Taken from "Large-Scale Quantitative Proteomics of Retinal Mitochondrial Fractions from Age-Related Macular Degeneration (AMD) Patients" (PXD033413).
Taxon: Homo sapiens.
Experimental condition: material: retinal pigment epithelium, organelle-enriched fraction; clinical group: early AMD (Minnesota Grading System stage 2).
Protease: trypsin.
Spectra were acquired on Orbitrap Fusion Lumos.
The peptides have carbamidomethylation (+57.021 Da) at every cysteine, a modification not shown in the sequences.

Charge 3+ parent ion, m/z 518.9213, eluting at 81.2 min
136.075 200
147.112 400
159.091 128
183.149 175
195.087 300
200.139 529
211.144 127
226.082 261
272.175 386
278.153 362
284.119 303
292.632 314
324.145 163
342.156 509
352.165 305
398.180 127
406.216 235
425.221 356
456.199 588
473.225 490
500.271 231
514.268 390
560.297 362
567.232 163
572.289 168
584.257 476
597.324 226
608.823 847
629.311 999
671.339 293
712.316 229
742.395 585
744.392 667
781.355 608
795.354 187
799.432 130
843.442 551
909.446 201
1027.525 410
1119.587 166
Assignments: 629.311 is y5+, 456.199 is b4+, 742.395 is y6+, 843.442 is y7+, 342.156 is b3+, 584.257 is b5+, 147.112 is y1+, 278.153 is y2+, 425.221 is y3+, 292.632 is b5++, 352.165 is internal GFF, 284.119 is b5-NH3++, 195.087 is b2+, 712.316 is b6+, 795.354 is b7-H2O+, 572.289 is y4+, 324.145 is b3-H2O+, 567.232 is b5-NH3+, 398.180 is b7-H2O++
Call: HGFNQQTLGFFMK [very high, 99%]
Theoretical neutral mass: 1553.7449 Da | Explained intensity: 50% | Bond coverage: 11 of 12 | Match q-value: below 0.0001 | Observed mass: 1553.742 Da | Order taken from the database: H1-G2
Probable second peptide in the scan: KEIEPFLPPLKPDYCVK (4+), giving 500.271 is b4+, 597.324 is b5+, 744.392 is b6+, 781.355 is y6+, 909.446 is y7+, 1119.587 is y9+